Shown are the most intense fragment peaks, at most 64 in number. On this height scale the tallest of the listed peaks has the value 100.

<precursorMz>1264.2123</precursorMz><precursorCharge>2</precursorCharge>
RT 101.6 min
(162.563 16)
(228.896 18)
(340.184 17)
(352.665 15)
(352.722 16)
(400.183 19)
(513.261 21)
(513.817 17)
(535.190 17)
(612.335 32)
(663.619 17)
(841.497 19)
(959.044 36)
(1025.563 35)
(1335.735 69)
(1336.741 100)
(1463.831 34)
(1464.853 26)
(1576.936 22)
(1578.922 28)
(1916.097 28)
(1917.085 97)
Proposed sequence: IAAQEVPIEIKPVNPSPLSQLQR (prob. 90%)
PTMs: none; Bond coverage: 7 of 22; Protein match: Acyl-coenzyme A thioesterase 8 (ACOT8, O14734); Position in protein: 178-200; Species: Homo sapiens; Precursor neutral mass: 2526.410 Da
Ion assignments: 340.184 (internal PIE), 400.183 (internal AAQE), 513.261 (b5+), 612.335 (b6+), 841.497 (y7+), 1025.563 (y9+), 1335.735 (y12+), 1336.741 (y12+ isotope), 1463.831 (y13+), 1576.936 (y14+), 1916.097 (y17+)

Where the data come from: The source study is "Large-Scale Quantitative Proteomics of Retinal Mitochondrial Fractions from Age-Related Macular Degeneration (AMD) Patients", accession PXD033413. Species sampled: Homo sapiens. Sample conditions: material: retinal pigment epithelium, organelle-enriched fraction; clinical group: early AMD (Minnesota Grading System stage 2). Cleavage enzyme: trypsin. For these measurements the instrument was Orbitrap Fusion Lumos.